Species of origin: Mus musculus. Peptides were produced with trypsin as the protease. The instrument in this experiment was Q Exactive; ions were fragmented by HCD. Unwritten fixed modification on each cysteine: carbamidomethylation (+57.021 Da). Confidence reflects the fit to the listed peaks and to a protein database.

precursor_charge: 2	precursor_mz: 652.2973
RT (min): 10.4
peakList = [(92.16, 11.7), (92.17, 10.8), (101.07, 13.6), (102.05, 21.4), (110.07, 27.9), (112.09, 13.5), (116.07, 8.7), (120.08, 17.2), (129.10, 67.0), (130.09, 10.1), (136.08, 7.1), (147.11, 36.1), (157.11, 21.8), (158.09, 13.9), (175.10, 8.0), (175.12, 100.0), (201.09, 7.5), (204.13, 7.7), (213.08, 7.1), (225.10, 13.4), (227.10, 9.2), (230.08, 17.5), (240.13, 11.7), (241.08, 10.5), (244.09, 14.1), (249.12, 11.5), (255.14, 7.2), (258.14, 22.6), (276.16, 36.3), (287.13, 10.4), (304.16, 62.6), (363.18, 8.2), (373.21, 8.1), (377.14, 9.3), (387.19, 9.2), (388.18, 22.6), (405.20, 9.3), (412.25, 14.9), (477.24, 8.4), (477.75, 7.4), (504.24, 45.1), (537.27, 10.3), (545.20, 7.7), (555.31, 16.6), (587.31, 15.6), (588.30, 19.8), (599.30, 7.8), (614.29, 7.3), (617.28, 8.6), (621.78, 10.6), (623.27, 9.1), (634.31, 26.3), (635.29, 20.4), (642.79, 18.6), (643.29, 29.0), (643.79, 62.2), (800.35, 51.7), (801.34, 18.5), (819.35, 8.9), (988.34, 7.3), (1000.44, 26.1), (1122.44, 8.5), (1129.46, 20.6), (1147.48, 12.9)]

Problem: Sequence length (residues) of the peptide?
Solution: 11 amino acid residues.

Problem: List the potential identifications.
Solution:
1. RAQEEADAEER: 0.99

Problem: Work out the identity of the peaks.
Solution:
101.07 immonium Q
102.05 immonium E
112.09 immonium R-NH3
157.11 y1-H2O
158.09 y1-NH3
175.12 y1
287.13 y2-NH3
304.16 y2
504.24 y4
614.29 b5
643.29 precursor-H2O^2
643.79 precursor-NH3^2
800.35 b7
801.34 y7-H2O
819.35 y7
1000.44 b9
1129.46 b10
1147.48 y10

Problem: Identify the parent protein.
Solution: Neurosecretory protein VGF (Vgf, Q0VGU4), residues 587 to 597.

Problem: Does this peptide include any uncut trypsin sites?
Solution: The chain stayed uncut after R1, which makes 1.

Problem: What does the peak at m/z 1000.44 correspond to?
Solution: For m/z 1000.44, the assignment is b9: the first 9 residues (RAQEEADAE), charge 1+.